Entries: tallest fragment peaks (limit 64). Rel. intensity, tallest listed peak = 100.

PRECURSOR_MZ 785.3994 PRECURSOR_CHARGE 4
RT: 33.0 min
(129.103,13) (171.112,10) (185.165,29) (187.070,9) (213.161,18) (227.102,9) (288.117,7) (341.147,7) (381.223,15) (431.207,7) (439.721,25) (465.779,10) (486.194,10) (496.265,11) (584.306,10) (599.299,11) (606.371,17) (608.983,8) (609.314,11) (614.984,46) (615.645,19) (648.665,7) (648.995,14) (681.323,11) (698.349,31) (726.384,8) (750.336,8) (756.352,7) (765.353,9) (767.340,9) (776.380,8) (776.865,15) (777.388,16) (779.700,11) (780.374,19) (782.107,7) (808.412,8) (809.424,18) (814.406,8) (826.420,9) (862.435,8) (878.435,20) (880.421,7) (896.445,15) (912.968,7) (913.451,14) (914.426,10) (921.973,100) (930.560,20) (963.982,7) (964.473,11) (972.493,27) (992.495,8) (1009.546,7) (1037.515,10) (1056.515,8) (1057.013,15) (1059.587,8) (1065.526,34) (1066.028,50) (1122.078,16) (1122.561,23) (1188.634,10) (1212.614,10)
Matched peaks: 129.103 y1-H2O, 171.112 int. LG, 185.165 a2, 187.070 int. GE, 213.161 b2, 227.102 int. PE, 288.117 int. GET, 341.147 int. PEN, 381.223 y3, 465.779 y8^2, 486.194 int. DQQN, 584.306 b5, 599.299 int. PTLGET, 606.371 y5, 614.984 y16^3, 648.665 y17^3, 648.995 y17^3 M+1, 681.323 b6-NH3, 698.349 b6, 777.388 b7-H2O, 814.406 y22^3, 878.435 b8-H2O, 896.445 b8, 912.968 y16-H2O^2, 913.451 y16-NH3^2, 921.973 y16^2, 930.560 y8, 963.982 y17-NH3^2, 972.493 y17^2, 992.495 b9-NH3, 1009.546 b9, 1056.515 y19-H2O^2, 1057.013 y19-NH3^2, 1059.587 y9, 1065.526 y19^2, 1066.028 y19^2 M+1, 1122.078 y20^2, 1188.634 y10, 1212.614 y22-NH3^2
Likeliest peptide: LVDQQNPTLGETPENSNLEEPLNPKPHK
Probability: 90%
Modifications: none; Formula: C135H216N38O48; Mass error: +1.8 ppm; Share of listed intensity explained: 70%; Backbone bonds with an ion: 12 of 27; Order not shown by the fragments: L1-V2, D3-Q5, P7-T8, G10-E11, P13-L18, P21-N23, P24-K25, P26-K28

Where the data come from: The method of fragmentation was HCD. Sample: chemically synthesised peptides.